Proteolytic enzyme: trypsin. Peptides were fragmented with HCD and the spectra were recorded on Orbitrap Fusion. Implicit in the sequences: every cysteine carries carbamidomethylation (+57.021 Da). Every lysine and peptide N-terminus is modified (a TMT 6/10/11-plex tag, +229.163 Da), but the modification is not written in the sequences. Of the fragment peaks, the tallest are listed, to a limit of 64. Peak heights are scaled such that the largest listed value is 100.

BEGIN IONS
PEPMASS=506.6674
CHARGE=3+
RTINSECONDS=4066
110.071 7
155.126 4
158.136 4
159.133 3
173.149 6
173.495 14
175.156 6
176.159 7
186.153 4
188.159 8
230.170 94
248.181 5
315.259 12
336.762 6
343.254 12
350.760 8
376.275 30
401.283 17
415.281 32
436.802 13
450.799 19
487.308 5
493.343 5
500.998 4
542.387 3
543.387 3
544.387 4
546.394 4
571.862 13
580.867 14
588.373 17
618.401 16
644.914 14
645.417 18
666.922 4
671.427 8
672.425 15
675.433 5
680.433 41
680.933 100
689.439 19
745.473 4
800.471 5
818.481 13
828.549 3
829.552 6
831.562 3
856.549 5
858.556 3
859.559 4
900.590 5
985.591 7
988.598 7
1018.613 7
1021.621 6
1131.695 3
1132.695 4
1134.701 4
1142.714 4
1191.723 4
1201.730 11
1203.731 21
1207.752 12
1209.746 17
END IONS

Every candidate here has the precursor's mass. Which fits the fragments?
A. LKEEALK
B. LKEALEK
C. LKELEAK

Final answer: B, LKEALEK. How many b and y ions match? 10 for A, 13 for B and 10 for C.

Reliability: 90%
Annotation: [(230.170, "whole tag"), (315.259, "a1"), (343.254, "b1"), (350.760, "b2^2"), (376.275, "y1"), (415.281, "b3^2"), (450.799, "b4^2"), (487.308, "y2-H2O"), (571.862, "b6^2"), (588.373, "y6^2"), (618.401, "y3"), (671.427, "y4-H2O"), (689.439, "y4"), (800.471, "y5-H2O"), (818.481, "y5"), (829.552, "b3"), (900.590, "b4"), (1142.714, "b6")]